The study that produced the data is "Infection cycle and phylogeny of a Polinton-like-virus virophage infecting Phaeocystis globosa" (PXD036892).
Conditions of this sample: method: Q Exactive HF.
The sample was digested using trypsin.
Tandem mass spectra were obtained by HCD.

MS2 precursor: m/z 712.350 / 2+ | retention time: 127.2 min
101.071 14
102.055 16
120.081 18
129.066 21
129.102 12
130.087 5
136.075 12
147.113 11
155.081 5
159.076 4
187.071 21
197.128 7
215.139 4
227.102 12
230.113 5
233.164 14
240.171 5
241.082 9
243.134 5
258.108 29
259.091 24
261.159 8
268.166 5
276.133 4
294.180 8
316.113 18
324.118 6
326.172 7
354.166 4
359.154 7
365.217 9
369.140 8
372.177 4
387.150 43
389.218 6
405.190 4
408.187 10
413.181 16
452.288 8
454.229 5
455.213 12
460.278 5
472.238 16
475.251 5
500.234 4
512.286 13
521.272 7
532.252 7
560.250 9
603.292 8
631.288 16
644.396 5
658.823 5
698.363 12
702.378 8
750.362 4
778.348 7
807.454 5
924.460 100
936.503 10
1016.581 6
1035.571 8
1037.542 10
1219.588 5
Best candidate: AGEEIPEWFAFK (prob. 99%)
Modifications: none
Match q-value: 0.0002
From protein: Sulphate adenylyltransferase catalytic domain-containing protein (PANT1444_LOCUS11597, A0A7S0EPR6)
Measured neutral mass: 1422.685 Da
Residues the ladder does not order: A1-G2, P6-E7
What each peak is:
- 101.071: a2
- 102.055: E immonium
- 120.081: F immonium
- 129.066: b2
- 129.102: y1-H2O
- 130.087: y1-NH3
- 147.113: y1
- 159.076: internal-GE-CO
- 187.071: internal-GE
- 215.139: internal-EI-CO
- 227.102: internal-PE
- 230.113: a3
- 241.082: internal-EE-H2O
- 243.134: internal-EI
- 258.108: b3
- 259.091: internal-EE
- 294.180: y2
- 316.113: internal-GEE
- 354.166: internal-EEI-H2O
- 359.154: a4
- 365.217: y3
- 369.140: b4-H2O
- 372.177: internal-EEI
- 387.150: b4
- 405.190: internal-WFA
- 413.181: internal-PEW
- 472.238: a5
- 500.234: b5
- 512.286: y4
- 560.250: internal-PEWF
- 631.288: internal-PEWFA
- 698.363: y5
- 924.460: y7
- 1037.542: y8